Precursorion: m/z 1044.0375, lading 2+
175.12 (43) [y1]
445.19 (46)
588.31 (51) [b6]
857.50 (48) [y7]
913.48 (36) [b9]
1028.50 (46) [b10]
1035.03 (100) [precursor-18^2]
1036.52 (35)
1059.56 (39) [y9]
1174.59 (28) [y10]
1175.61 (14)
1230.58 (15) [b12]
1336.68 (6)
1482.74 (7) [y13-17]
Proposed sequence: KMSAGIPLDDSDRAGWLVR
Confidence: very likely, 90%
Calculated mass: 2086.0630 Da
Precursor mass error: -1.2 ppm
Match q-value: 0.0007
Species: Pseudomonas putida
Precursor neutral mass: 2086.060 Da

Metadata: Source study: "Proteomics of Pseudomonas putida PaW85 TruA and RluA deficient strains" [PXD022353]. Sample from Pseudomonas putida KT2440. Recorded for this sample: strain: PaW85 (KT2440 isogenic); material: whole cells; genotype: rluA deletion; medium: M9 glucose + casamino acids; time: mid-log phase. Enzyme used for proteolysis: trypsin. MS instrument: LTQ Orbitrap XL.